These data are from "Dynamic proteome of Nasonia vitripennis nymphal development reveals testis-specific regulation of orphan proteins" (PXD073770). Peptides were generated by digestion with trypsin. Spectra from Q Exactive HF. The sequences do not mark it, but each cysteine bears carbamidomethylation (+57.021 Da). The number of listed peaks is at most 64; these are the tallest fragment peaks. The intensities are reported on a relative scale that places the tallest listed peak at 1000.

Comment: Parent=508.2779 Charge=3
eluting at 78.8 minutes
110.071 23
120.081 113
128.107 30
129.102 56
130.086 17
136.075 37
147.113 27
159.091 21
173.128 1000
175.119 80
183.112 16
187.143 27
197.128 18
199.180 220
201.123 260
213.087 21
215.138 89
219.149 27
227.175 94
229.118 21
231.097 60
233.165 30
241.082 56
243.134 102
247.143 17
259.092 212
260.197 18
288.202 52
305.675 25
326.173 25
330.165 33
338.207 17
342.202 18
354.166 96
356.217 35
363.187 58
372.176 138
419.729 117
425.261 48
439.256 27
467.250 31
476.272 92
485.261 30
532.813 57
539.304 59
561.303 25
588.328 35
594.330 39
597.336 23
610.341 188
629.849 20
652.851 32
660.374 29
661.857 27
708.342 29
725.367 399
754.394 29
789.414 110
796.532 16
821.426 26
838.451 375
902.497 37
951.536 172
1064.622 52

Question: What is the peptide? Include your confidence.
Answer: SLEELLLDANHIR
Confidence: 99%

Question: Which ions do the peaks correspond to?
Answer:
- 173.128: a2
- 725.367: y6
- 838.451: y7
- 201.123: b2
- 199.180: int LL-CO
- 259.092: int EE
- 610.341: y5
- 951.536: y8
- 372.176: int LEE
- 419.729: y7²⁺
- 243.134: int LE
- 354.166: int LEE-H2O
- 227.175: int LL
- 476.272: y8²⁺
- 215.138: int LE-CO
- 175.119: y1
- 231.097: int EE-CO
- 539.304: y4
- 363.187: y6²⁺
- 532.813: y9²⁺
- 241.082: int EE-H2O
- 288.202: y2
- 1064.622: y9
- 425.261: y3
- 356.217: int ELL
- 588.328: y10-H2O²⁺
- 330.165: b3
- 652.851: y11-H2O²⁺
- 485.261: int LEEL
- 708.342: y6-NH3
- 661.857: y11²⁺
- 821.426: y7-NH3
- 305.675: y5²⁺
- 110.071: imm. H
- 597.336: y10²⁺
- 229.118: int LD
- 342.202: int LLD
- 338.207: int ELL-H2O
- 183.112: b2-H2O